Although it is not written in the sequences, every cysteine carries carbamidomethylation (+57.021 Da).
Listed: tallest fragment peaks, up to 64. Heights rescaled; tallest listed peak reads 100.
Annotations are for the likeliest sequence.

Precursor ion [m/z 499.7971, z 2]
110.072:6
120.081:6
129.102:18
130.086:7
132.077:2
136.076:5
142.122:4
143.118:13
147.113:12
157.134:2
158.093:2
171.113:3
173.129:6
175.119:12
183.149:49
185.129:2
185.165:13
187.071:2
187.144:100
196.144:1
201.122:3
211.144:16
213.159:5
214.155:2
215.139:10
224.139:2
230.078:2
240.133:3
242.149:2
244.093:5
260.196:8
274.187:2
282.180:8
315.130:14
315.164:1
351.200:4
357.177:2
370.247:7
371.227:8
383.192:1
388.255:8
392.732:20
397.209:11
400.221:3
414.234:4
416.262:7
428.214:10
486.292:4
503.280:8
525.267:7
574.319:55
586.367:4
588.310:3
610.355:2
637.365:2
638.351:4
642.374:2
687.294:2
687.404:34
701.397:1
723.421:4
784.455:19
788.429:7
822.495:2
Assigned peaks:
mz,ion
147.113,y(1) +K
260.196,y(2) +I
388.255,y(3) +Q
503.280,y(4) +D
574.319,y(5) +A
687.404,y(6) +L
784.455,y(7) +P
392.732,y(7)++
215.139,b(2) +TL
129.102,y(1)-H2O
130.086,y(1)-NH3
370.247,y(3)-H2O
371.227,y(3)-NH3
187.144,a(2)
157.134,internal-LA-CO
183.149,internal-LP-CO
185.129,internal-LA
187.071,internal-AD
211.144,internal-LP
214.155,internal-QI-CO
242.149,internal-QI
244.093,internal-DQ
282.180,internal-PLA
315.130,internal-ADQ
357.177,internal-DQI
397.209,internal-PLAD
428.214,internal-LADQ
525.267,internal-PLADQ
638.351,internal-PLADQI
Candidates: {"TLPLADQIK": "high"}
Modified residues: none; Elemental formula: C45H79N11O14; Calculated mass: 997.5808 Da; Error: -1.1 ppm; Explained intensity: 76%; Protein's organism: Homo sapiens; Order not shown by the fragments: T1-L2

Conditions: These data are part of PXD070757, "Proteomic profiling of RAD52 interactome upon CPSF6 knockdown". This sample is of Homo sapiens origin. Experimental condition: strain: HEK293T; material: cells; treatment: RAD52-FLAG bait; extract: anti-FLAG immunoprecipitation. For digestion, trypsin was used. Acquisition: HCD on Q Exactive.